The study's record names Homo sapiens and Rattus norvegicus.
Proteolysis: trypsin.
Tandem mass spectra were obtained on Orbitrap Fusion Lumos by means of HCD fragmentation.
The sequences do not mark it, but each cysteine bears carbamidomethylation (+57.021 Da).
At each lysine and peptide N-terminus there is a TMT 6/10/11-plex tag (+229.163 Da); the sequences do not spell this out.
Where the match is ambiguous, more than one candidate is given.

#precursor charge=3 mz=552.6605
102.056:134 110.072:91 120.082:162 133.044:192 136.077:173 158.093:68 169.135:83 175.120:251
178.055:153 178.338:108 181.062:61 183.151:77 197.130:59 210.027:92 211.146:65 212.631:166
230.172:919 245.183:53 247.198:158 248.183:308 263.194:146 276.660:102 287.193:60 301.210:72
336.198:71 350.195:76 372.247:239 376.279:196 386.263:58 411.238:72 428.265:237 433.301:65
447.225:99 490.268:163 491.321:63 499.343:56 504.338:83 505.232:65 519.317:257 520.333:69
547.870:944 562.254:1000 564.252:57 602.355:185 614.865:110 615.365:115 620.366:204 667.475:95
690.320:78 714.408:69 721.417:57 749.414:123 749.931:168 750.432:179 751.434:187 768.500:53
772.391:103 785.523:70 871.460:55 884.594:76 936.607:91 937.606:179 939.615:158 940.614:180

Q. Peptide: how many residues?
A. Length: 11 residues.

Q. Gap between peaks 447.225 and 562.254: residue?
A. The step is 115.029; aspartate (D) has residue mass 115.027 and matches it.

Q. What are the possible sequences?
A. GCDPLVKPVGR [99%]

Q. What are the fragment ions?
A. immonium C(cam) = 133.044 | y1-NH3 = 158.093 | y1 = 175.120 | tag ion = 230.172 | b1 = 287.193 | y4-NH3 = 411.238 | y4 = 428.265 | b2 = 447.225 | y7²⁺ = 499.343 | y8²⁺ = 547.870 | b3 = 562.254 | b7²⁺ = 614.865 | b7²⁺ M+1 = 615.365 | internal PLVK = 667.475 | y5-NH3 = 768.500 | b5 = 772.391 | y5 = 785.523 | b6 = 871.460 | y6 = 884.594

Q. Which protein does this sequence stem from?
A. ADAMTS-like protein 2 (ADAMTSL2, Q86TH1, Homo sapiens), residues 889 to 899 (not unique: other genes encoding it, 1).

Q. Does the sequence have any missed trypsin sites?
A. No, none.